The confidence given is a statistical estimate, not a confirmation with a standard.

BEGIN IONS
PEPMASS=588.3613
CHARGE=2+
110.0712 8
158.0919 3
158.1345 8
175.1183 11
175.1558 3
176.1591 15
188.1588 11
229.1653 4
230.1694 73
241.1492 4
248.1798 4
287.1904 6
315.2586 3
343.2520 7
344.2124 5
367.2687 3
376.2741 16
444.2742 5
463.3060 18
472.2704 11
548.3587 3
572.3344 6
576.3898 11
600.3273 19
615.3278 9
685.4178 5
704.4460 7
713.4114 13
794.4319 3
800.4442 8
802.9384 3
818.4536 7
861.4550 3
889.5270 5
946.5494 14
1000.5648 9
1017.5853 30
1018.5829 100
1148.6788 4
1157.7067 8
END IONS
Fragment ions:
y1 376.2741
y2 463.3060
y3 576.3898
y4 704.4460
y6 889.5270
b1 287.1904
b2 344.2124
b3 472.2704
b4 600.3273
b5 713.4114
b6 800.4442
a3 444.2742
a4 572.3344
a5 685.4178
tag ion 230.1694
Top hit: [TMT6plex]-GGQQLSK[TMT6plex]
Match confidence: very strong, 99%
Other candidates: nothing close
Theoretical neutral mass: 1174.7076 Da | Mass error: +0.4 ppm | Share of listed intensity explained: 43% | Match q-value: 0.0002 | Protein match: V-type proton ATPase subunit D (NEMVEDRAFT_v1g104847, A7S4Z2) | Residues: 126-132 | Protein's organism: Nematostella vectensis | Measured neutral mass: 1174.708 Da | Order taken from the database: none

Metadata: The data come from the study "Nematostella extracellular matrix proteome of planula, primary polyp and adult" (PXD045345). In terms of species, the sample is from Nematostella vectensis. Proteins were digested with trypsin. MS/MS acquired on Q Exactive.